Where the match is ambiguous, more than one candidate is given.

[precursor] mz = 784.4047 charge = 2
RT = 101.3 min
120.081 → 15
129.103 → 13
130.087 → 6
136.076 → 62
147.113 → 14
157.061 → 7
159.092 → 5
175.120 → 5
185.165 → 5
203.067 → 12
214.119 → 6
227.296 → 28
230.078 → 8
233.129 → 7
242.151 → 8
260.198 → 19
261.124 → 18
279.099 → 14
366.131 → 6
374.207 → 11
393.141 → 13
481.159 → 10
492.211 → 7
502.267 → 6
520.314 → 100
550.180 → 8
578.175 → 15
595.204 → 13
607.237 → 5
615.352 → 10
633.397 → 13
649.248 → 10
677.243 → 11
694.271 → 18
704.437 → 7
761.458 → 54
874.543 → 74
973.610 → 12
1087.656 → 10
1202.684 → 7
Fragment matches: {"520.314": "y4+", "874.543": "y8+", "136.076": "imm Y", "761.458": "y7+", "260.198": "y2+", "694.271": "b6+", "261.124": "int PY", "578.175": "b5-NH3+", "279.099": "int DY", "147.113": "y1+", "595.204": "b5+", "129.103": "y1-H2O+", "633.397": "y5+", "393.141": "int YDN", "973.610": "y9+", "203.067": "b2+", "677.243": "b6-NH3+", "374.207": "int LPY", "481.159": "b4+", "1087.656": "y10+", "230.078": "int DN", "242.151": "int IGA", "1202.684": "y11+", "492.211": "int YDNV", "233.129": "int PY-CO", "704.437": "y6+", "130.087": "y1-NH3+", "214.119": "int NV", "366.131": "b3+"}
First choice: SDYDNVIGALPYLK
Estimated confidence: very strong
PTMs: none | Error: +1.2 ppm | Share of listed intensity explained: 84% | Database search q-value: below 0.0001 | Protein match: Large ribosomal subunit protein bL35c (RPL35, Q8VZ55) | Taxon: Arabidopsis thaliana | Measured neutral mass: 1566.795 Da

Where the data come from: Sampled organism(s): Arabidopsis thaliana. Conditions of this sample: strain: Col-0; material: seedlings, 7-day-old; extract: streptavidin pull-down of biotinylated proteins, on-bead trypsin digest. The protease used was trypsin. Data were collected with HCD fragmentation on Orbitrap Exploris 480.